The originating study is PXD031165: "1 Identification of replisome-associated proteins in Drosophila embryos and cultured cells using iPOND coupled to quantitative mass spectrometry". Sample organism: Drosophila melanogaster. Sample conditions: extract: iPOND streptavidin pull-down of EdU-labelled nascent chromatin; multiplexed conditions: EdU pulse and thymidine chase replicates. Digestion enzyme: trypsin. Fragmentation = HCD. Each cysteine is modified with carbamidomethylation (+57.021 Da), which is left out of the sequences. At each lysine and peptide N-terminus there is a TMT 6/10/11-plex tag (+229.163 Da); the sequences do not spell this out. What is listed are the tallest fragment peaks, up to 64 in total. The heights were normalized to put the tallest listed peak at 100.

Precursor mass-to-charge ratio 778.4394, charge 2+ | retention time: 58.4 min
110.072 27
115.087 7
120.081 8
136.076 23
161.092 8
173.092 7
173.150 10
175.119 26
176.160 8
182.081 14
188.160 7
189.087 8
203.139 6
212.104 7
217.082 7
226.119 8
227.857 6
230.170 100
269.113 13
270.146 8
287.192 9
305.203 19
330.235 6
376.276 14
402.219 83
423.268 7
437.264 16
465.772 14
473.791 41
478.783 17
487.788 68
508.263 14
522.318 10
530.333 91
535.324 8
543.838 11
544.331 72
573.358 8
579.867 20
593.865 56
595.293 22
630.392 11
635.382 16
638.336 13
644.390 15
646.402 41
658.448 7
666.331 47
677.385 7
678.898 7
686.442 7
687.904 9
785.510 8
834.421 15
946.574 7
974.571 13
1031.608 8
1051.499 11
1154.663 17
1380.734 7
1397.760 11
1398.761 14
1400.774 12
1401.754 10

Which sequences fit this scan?
1) GDKNTIVTSY (99%)

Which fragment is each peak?
136.076: immonium Y | 182.081: y(1) | 230.170: whole tag | 269.113: y(2) | 287.192: b(1) | 402.219: b(2) | 478.783: b(5)-H2O 2+ | 487.788: b(5) 2+ | 535.324: b(6)-H2O 2+ | 544.331: b(6) 2+ | 573.358: int. KNT | 593.865: b(7) 2+ | 635.382: b(8)-H2O 2+ | 644.390: b(8) 2+ | 678.898: b(9)-H2O 2+ | 686.442: int. KNTI | 687.904: b(9) 2+ | 946.574: a(5) | 974.571: b(5) | 1154.663: y(8)

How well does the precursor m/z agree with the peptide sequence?
The theoretical m/z is 778.4402, which gives an error of -1.1 ppm.

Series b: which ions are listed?
b1, b2, b5, b6, b7, b8 and b9.

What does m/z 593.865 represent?
Peak at m/z 593.865, assigned b(7) 2+: the first 7 residues (GDKNTIV), charge 2+.